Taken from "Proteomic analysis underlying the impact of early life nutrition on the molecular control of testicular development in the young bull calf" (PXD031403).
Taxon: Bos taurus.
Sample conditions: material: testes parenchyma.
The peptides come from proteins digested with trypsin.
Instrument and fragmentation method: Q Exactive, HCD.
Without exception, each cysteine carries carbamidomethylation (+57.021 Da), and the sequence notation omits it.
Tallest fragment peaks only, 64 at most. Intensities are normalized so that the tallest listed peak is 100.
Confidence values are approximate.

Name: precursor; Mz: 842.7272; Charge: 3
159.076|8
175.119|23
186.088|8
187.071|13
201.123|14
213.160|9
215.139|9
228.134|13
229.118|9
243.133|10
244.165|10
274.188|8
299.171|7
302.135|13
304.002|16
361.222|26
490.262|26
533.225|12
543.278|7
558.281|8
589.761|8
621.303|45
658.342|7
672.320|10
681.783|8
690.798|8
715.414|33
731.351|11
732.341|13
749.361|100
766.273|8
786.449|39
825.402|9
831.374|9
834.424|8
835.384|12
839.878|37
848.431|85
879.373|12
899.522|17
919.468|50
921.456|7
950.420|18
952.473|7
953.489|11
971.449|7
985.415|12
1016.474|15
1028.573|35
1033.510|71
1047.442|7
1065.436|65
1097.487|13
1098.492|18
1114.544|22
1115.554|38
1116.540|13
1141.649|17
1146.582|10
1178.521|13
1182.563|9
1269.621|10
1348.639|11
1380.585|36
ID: DALKDEYDDLSDLNAVQMESVR
Reliability: near certain, 99%
Also possible: none
Modifications: none
Elemental formula: C105H168N28O42S
Theoretical neutral mass: 2525.1592 Da
Precursor mass error: +0.2 ppm
Backbone bonds with an ion: 17 of 21
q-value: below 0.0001
Species: Bos taurus
Measured neutral mass: 2525.160 Da
Order not shown by the fragments: D1-A2, L3-D5, S11-D12
Explained peaks:
a2: 159.076
y1: 175.119
NA internal: 186.088
b2: 187.071
LS internal: 201.123
LN internal: 228.134
DL internal: 229.118
y2: 274.188
LNA internal: 299.171
y3: 361.222
y4: 490.262
b9++: 533.225
b5: 543.278
b10++: 589.761
y5: 621.303
b6: 672.320
b12-H2O++: 681.783
b12++: 690.798
y6-H2O: 731.351
y6-NH3: 732.341
y6: 749.361
b15-NH3++: 831.374
b7: 835.384
b15++: 839.878
y7: 848.431
y8: 919.468
b8: 950.420
y9-NH3: 1016.474
y9: 1033.510
b9: 1065.436
y10: 1146.582
b10: 1178.521
y12: 1348.639
b12: 1380.585
Probable co-eluting peptide: LESSQLEIAGLEQLR [z=2] - b2 243.133, b6 658.342, y6 715.414, y7 786.449, y9 1028.573